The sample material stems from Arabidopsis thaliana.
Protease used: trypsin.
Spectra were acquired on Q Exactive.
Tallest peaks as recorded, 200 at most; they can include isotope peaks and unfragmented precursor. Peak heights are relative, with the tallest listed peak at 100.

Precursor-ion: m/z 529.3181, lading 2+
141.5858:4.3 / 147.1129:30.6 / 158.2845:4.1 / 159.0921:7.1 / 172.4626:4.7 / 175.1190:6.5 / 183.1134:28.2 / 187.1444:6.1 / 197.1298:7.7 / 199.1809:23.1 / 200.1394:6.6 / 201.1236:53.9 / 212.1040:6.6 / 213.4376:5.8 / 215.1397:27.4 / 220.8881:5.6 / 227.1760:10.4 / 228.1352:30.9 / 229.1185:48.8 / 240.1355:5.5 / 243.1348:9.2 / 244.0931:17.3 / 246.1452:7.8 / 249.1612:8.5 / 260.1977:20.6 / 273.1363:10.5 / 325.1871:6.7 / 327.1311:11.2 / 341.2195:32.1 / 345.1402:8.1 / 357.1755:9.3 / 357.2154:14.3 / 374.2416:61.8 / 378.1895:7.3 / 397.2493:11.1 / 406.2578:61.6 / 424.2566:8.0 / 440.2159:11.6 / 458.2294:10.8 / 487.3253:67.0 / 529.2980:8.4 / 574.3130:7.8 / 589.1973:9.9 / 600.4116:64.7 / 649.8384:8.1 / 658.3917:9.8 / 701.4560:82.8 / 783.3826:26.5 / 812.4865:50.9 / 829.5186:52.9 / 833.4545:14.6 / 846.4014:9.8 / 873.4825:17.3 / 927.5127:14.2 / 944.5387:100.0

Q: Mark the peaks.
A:
  147.11 y1
  187.14 int. TL-CO
  197.13 int. TL-H2O
  199.18 int. LI-CO
  200.14 int. IN-CO
  201.12 a2
  215.14 int. TL
  227.18 int. LI
  228.14 int. IN
  229.12 b2
  244.09 int. DQ
  260.20 y2
  327.13 int. DQT-H2O
  341.22 int. LIN
  345.14 int. DQT
  357.18 b3
  357.22 y3-NH3
  374.24 y3
  406.26 y7-H2O(2+)
  440.22 b4-H2O
  458.23 b4
  487.33 y4
  600.41 y5
  701.46 y6
  812.49 y7-NH3
  829.52 y7
  927.51 y8-NH3
  944.54 y8

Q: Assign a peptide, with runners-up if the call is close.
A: LDQTLINLK (0.99)

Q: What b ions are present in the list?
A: b2, b3 and b4.

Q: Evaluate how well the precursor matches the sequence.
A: The mass error is +3.5 ppm, as the calculated m/z is 529.3162.